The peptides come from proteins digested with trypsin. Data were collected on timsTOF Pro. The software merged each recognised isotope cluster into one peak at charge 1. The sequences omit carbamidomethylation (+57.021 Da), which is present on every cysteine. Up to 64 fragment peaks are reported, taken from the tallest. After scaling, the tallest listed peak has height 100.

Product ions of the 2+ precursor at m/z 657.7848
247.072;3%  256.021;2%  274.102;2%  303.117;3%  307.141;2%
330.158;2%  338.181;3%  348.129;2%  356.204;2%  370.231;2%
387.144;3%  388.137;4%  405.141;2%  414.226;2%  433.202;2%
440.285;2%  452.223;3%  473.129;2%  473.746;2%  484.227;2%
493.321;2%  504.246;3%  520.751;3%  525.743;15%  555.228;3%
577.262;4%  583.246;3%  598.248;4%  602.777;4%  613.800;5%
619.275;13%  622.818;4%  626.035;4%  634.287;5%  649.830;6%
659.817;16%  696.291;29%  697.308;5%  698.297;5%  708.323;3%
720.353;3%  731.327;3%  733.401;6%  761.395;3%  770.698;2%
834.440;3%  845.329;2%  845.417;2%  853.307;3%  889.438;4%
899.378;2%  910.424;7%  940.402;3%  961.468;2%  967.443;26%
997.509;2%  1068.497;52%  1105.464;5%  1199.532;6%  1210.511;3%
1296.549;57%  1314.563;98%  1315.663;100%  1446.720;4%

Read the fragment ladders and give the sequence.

For the precursor at m/z 657.7848 in charge state 2+, the neutral mass is 1313.555 Da.

The y series goes from the C-terminus, and its starting value is water plus a proton (19.018):
y2 338.181: +319.163 = possibly R + Y (order not shown)
y3 452.223: +114.042 = N
y5 696.291: +244.068 = possibly D + E (order not shown)
y? 910.424: +214.133 = possibly L/I + T (order not shown)
y? 967.443: +57.019 = G
y? 1068.497: +101.054 = T
y? 1199.532: +131.035 = M
Going from the last y ion to the whole peptide (MH+): 115.03 = D

From a start of one proton (1.007), the b ions read from the N-terminal end:
b2 247.072: +246.065 = possibly D + M (order not shown)
b4 405.141: +158.069 = possibly A + S, or G + T (order not shown)
b? 619.275: +214.134 = possibly L/I + T (order not shown)

Combined: DMTG<gap 214.134><gap 244.068>N<gap 319.163>. These steps give only the mass of each gap.

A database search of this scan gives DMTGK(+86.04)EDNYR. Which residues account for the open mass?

214.134 = K(+86.04) (calculated 214.132)
244.068 = ED (calculated 244.070)
319.163 = YR (calculated 319.164)
Total: 1313.556 Da calculated, 1313.555 Da from the precursor.

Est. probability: 0.90
Fragment annotation: 247.072 = b2; 338.181 = y2; 405.141 = b4; 452.223 = y3; 484.227 = y7^2+; 504.246 = internal MTGK(+86.04); 525.743 = y8-18^2+; 619.275 = b5; 696.291 = y5; 845.329 = b7-18; 910.424 = y6; 967.443 = y7; 1068.497 = y8; 1199.532 = y9; 1314.563 = precursor